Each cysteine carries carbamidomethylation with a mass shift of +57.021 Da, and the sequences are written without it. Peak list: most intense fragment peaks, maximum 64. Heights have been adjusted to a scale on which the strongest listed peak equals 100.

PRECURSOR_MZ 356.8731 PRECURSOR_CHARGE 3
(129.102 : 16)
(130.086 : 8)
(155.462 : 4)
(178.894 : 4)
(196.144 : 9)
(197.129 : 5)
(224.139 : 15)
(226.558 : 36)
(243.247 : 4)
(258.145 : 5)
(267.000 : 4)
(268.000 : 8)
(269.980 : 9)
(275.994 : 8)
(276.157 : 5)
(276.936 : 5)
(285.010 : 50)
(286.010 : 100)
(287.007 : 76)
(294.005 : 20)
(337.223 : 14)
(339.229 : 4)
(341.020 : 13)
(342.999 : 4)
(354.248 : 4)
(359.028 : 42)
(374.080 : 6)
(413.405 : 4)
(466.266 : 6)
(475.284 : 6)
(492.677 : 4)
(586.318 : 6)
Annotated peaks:
- 276.157: y2 +EK
- 586.318: y5 +NVP
- 258.145: b2 +KE
- 129.102: y1-H2O
- 130.086: y1-NH3
- 466.266: b4-NH3
Peptide: KEKPNVPEK
Assignment confidence: probable
Mods: none | Formula: C47H81N13O15 | Calculated mass: 1067.5975 Da | Error: -0.0 ppm | Intensity explained: 9% | Bonds covered: 3 of 8 | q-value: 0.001 | Precursor neutral mass: 1067.597 Da

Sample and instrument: Proteins were digested with trypsin. Instrument for these spectra: Orbitrap Exploris 480.